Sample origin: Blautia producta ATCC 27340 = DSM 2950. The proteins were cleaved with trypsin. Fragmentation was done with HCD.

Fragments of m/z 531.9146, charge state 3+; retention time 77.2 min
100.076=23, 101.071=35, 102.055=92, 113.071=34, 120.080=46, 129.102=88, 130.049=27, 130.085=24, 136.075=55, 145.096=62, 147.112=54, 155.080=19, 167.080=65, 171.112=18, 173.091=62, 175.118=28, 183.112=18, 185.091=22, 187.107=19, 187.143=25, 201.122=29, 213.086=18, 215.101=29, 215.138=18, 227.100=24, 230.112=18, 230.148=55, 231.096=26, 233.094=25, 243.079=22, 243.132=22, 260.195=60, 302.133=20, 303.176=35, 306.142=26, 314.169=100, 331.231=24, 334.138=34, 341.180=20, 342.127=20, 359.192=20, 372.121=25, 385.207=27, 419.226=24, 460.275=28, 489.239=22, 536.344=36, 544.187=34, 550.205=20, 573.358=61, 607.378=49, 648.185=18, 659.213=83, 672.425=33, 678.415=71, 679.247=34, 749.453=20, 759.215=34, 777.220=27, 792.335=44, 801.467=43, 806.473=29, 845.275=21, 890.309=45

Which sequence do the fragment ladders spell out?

The uncharged mass of the precursor at m/z 531.9146 (3+) is 1592.722 Da.

y ladder (C-terminus first), start = water + proton (19.018):
y1 147.112: +128.094 = K
y2 260.195: +113.083 = L/I
y4 536.344: +276.149 = a gap that may be L/I + Y (this step gives no order)
y5 607.378: +71.034 = A
y6 678.415: +71.037 = A
y7 749.453: +71.038 = A
y8 806.473: +57.020 = G
Step from the last y ion to MH+: 787.26 = a gap of unknown composition

b ions in order from the N-terminus, measured from a proton (1.007):
b2 227.100: +226.093 = a gap that may be E + P (this step gives no order)
b3 342.127: +115.027 = D
b5 544.187: +202.060 = a gap that may be A + M, or C + V, or D + S (this step gives no order)
b6 659.213: +115.026 = D
b? 845.275: +186.062 = a gap that may be W, or A + D, or E + G (this step gives no order)

Across the two ladders, b 659.213 to the complement of y 806.473: 129.05 = E

Reading, N- to C-terminus: [226.093 Da]D[202.060 Da]DEGAAA[276.149 Da]LK (unresolved stretches are given as masses). L = Leu or Ile.

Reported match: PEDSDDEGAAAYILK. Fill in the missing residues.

226.093 Da is PE, whose residues add up to 226.095.
202.060 Da is SD, whose residues add up to 202.059.
276.149 Da is YI, whose residues add up to 276.147.
Total: 1592.721 Da calculated, 1592.722 Da from the precursor.

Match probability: 99%
Assigned peaks:
147.112,y1+
260.195,y2+
187.143,y3++
536.344,y4+
607.378,y5+
678.415,y6+
749.453,y7+
806.473,y8+
227.100,b2+
342.127,b3+
544.187,b5+
659.213,b6+
845.275,b8+
129.102,y1-H2O+
130.085,y1-NH3+
306.142,int(AAY)
419.226,int(AAYI)
102.055,imm E
136.075,imm Y